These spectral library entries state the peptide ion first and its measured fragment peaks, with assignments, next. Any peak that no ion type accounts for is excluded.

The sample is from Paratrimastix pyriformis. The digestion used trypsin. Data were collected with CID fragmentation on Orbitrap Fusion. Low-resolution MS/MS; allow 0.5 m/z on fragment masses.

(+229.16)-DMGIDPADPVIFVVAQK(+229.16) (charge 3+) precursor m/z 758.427
376.3	29	y1
487.3	10	y2-NH3
504.4	55	y2
571.3	9	b9(2+)
575.5	40	y3
576.4	3	y3 13C
615.4	3	y9(2+)
620.8	14	b10(2+)
657.5	5	y4-NH3
674.4	35	y4
677.2	66	b11(2+)
800.5	90	b13(2+)
850.0	100	b14(2+)
885.5	54	b15(2+)
920.5	12	y6
921.7	4	y6 13C
1033.7	4	y7
1044.6	20	b8
1045.4	4	b8 13C
1240.7	11	b10
1353.8	5	b11
1354.7	3	b11 13C
P(correct): 99%

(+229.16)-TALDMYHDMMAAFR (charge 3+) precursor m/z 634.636
331.3	4	b1
393.2	7	y3
402.3	5	b2
464.2	17	y4
465.3	5	y4 13C
490.0	98	y8(2+)
515.4	11	b3
516.3	3	b3 13C
531.6	31	b7(2+)
571.5	11	y9(2+)
589.0	100	b8(2+)
595.2	24	y5
596.3	11	y5 13C
612.3	4	b4-H2O
628.8	17	precursor-H2O(3+)
630.3	34	b4
631.4	4	b4 13C
654.5	25	b9(2+)
720.1	18	b10(2+)
726.3	38	y6
727.3	22	y6 13C
755.7	34	b11(2+)
761.3	35	b5
762.4	14	b5 13C
791.2	18	b12(2+)
841.4	68	y7
842.4	40	y7 13C
924.4	54	b6
925.6	37	b6 13C
978.4	18	y8
P(correct): 99%

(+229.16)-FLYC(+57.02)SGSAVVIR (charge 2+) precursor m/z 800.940
349.3	39	a1
377.3	100	b1
378.2	31	b1 13C
387.5	13	y3
462.3	18	a2
472.3	22	b2-H2O
490.4	81	b2
626.4	18	y6-H2O
653.4	59	b3
701.4	24	y7
702.5	13	y7 13C
785.5	15	a4
792.4	84	precursor-H2O(2+)
813.5	72	b4
814.6	21	b4 13C
948.4	51	y9
1111.6	82	y10
1115.6	29	b8
1214.7	25	b9
1224.8	50	y11
1313.8	21	b10
1426.9	17	b11
P(correct): 99%